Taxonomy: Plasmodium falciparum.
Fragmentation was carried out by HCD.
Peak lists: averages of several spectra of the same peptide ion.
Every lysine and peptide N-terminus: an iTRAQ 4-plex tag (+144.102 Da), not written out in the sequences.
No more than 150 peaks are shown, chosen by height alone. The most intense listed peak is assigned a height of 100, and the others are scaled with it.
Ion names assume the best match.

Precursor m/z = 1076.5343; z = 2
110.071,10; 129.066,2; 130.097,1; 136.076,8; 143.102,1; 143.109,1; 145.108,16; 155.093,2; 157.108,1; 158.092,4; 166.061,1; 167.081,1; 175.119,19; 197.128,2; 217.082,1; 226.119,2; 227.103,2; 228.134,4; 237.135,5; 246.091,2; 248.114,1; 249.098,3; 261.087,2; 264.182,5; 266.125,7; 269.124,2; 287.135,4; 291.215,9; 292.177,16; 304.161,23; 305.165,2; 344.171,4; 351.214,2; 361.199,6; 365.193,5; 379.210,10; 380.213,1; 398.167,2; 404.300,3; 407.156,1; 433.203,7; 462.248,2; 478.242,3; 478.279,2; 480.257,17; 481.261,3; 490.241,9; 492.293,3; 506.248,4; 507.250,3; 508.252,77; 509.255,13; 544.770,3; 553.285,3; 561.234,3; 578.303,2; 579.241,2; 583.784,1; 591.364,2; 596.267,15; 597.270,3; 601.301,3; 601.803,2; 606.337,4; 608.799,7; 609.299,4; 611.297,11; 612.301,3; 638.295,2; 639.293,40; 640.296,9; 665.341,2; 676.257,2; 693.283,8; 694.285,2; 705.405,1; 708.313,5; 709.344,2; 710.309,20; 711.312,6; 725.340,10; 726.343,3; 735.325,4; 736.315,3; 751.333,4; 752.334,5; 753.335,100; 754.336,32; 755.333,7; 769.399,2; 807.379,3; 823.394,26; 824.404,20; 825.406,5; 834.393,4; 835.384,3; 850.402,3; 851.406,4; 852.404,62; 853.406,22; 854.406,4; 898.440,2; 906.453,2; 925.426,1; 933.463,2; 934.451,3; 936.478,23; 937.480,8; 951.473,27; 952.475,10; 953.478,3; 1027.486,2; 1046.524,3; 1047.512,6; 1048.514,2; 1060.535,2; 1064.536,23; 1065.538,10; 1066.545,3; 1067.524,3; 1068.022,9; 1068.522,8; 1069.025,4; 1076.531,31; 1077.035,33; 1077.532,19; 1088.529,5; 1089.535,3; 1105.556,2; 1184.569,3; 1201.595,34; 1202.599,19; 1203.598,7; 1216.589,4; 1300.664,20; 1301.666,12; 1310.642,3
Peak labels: 753.34 b5, 508.25 b3, 852.40 b6, 639.29 b4, 1201.60 y9, 1077.04 parent^2+ isotope, 754.34 b5 isotope, 1076.53 parent^2+, 951.47 b7, 823.39 y6, 936.48 y7, 1064.54 y8, 304.16 y2, 853.41 b6 isotope, 710.31 y5, 1300.66 y10, 824.40 a6, 1077.53 parent^2+ 2nd isotope, 1202.60 y9 isotope, 175.12 y1, 480.26 a3, 292.18 b1, 145.11 tag ion, 596.27 y4, 509.26 b3 isotope, 1301.67 y10 isotope, 611.30 a4, 725.34 a5, 1065.54 y8 isotope, 379.21 b2, 952.48 b7 isotope, 110.07 immonium H, 1068.02 parent-NH3^2+, 640.30 b4 isotope, 490.24 b3-H2O, 1068.52 parent-NH3^2+ isotope, 937.48 y7 isotope, 693.28 y5-NH3, 136.08 immonium Y, 755.33 b5 2nd isotope, 608.80 b9^2+, 266.13 internal HQ, 1203.60 y9 2nd isotope, 433.20 y3, 361.20 b2-H2O, 711.31 y5 isotope, 1047.51 y8-NH3, 825.41 a6 isotope, 1088.53 b8, 365.19 internal VHQ, 264.18 a1, 237.14 internal VH, 609.30 b9^2+ isotope, 854.41 b6 2nd isotope, 735.33 b5-H2O, 158.09 y1-NH3, 287.14 y2-NH3, 1216.59 b9, 834.39 b6-H2O, 1069.03 parent-NH3^2+ 2nd isotope, 228.13 internal LN, 601.30 y9^2+, 726.34 a5 isotope, 492.29 internal HQIL, 953.48 b7 2nd isotope, 1066.55 y8 2nd isotope, 597.27 y4 isotope, 934.45 b7-NH3, 1184.57 y9-NH3, 612.30 a4 isotope, 736.32 b5-NH3, 544.77 b8^2+, 1067.52 parent-H2O^2+, 835.38 b6-NH3, 1089.54 b8 isotope, 481.26 a3 isotope, 1046.52 y8-H2O, 579.24 y4-NH3, 665.34 b10^2+, 694.29 y5-NH3 isotope, 1048.51 y8-NH3 isotope, 933.46 b7-H2O, 246.09 internal MN, 601.80 y9^2+ isotope, 478.28 internal VHQI, 305.17 y2 isotope, 351.21 a2, 1060.54 a8, 261.09 internal EM, 407.16 internal NYE, 157.11 y1-H2O, 217.08 internal SE, 380.21 b2 isotope
Peptide: FSEMNVVHQILNYEER
How sure: high